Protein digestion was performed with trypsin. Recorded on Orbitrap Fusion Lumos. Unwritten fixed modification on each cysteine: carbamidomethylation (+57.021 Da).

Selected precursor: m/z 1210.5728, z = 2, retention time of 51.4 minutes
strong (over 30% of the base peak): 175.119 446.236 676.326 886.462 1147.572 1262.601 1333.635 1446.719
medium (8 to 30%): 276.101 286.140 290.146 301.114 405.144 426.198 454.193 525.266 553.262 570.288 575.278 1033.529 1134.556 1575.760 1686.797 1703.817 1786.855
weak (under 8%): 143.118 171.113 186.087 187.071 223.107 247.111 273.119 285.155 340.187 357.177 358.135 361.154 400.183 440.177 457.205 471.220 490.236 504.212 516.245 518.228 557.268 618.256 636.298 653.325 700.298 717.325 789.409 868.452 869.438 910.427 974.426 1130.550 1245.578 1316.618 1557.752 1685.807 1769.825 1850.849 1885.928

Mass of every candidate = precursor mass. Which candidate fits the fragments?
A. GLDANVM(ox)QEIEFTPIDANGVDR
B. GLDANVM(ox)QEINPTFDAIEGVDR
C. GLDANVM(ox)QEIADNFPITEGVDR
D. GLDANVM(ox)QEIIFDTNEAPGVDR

GLDANVM(ox)QEIADNFPITEGVDR, labeled C.

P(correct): 0.99
Fragment matches: y1 = 175.119 | y2 = 290.146 | y4 = 446.236 | y5 = 575.278 | y6 = 676.326 | y7 = 789.409 | y8 = 886.462 | y9 = 1033.529 | y10 = 1147.572 | y11 = 1262.601 | y12 = 1333.635 | y13 = 1446.719 | y14 = 1575.760 | y15 = 1703.817 | y16 = 1850.849 | b2 = 171.113 | b3 = 286.140 | b4 = 357.177 | b5 = 471.220 | b6 = 570.288 | b7 = 717.325 | b9 = 974.426 | y2-NH3 = 273.119 | y5-H2O = 557.268 | y8-H2O = 868.452 | y8-NH3 = 869.438 | y10-NH3 = 1130.550 | y11-NH3 = 1245.578 | y12-NH3 = 1316.618 | y14-H2O = 1557.752 | y15-H2O = 1685.807 | y15-NH3 = 1686.797 | y16-CH4SO = 1786.855 | y17-CH4SO = 1885.928 | b5-NH3 = 454.193 | b6-NH3 = 553.262 | b7-CH4SO = 653.325 | b7-NH3 = 700.298 | b9-CH4SO = 910.427 | a2 = 143.118 | int AN = 186.087 | int DA = 187.071 | int VM(ox) = 247.111 | int M(ox)Q = 276.101 | int ANV = 285.155 | int DAN = 301.114 | int NVM(ox) = 361.154 | int DANV = 400.183 | int M(ox)QE = 405.144 | int VM(ox)QE = 504.212 | int M(ox)QEI = 518.228